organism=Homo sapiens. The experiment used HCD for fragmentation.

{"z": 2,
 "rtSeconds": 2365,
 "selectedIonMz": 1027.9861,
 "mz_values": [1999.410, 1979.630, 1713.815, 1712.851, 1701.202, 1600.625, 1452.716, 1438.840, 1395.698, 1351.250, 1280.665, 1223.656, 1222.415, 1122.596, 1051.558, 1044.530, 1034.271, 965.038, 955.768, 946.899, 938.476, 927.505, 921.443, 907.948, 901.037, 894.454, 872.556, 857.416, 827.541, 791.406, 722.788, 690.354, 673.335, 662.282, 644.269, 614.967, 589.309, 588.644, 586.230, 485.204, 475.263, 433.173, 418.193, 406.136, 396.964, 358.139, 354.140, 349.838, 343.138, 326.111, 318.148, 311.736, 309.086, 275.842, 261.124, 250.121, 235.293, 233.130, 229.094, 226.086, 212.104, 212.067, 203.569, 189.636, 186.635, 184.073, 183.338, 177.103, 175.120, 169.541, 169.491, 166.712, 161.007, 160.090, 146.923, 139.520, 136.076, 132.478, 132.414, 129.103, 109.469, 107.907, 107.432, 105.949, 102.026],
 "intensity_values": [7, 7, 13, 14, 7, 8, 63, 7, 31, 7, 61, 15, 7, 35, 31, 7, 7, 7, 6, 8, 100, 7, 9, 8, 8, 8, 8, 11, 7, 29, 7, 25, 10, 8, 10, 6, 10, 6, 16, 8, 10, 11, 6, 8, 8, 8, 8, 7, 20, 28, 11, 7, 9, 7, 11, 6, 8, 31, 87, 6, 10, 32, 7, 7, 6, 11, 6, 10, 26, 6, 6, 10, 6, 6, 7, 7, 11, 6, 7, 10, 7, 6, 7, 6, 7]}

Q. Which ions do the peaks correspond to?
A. y1 175.120 | y5 475.263 | y6 589.309 | y7 690.354 | y8 791.406 | y9 938.476 | y10 1051.558 | y11 1122.596 | y13 1280.665 | y14 1395.698 | y15 1452.716 | b2 229.094 | b3 343.138 | y7-17 673.335 | y9-17 921.443 | b2-17 212.067 | b3-17 326.111 | b5-17 586.230 | internal NP 212.104 | internal PY-28 233.130 | internal PY 261.124 | internal PYG 318.148 | internal PYGN(+0.98) 433.173 | Imm-Y 136.076

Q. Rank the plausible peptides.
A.
#1 NNNPYGN(+0.98)GTAIFTTNGATAR (99%)

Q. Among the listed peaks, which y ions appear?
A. y1, y5, y6, y7, y8, y9, y10, y11, y13, y14 and y15.

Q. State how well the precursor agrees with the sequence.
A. We calculate m/z 1027.9799, so the error is +6.0 ppm.

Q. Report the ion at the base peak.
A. Peak m/z 938.476 -> y9: the last 9 residues (FTTNGATAR), charge 1+.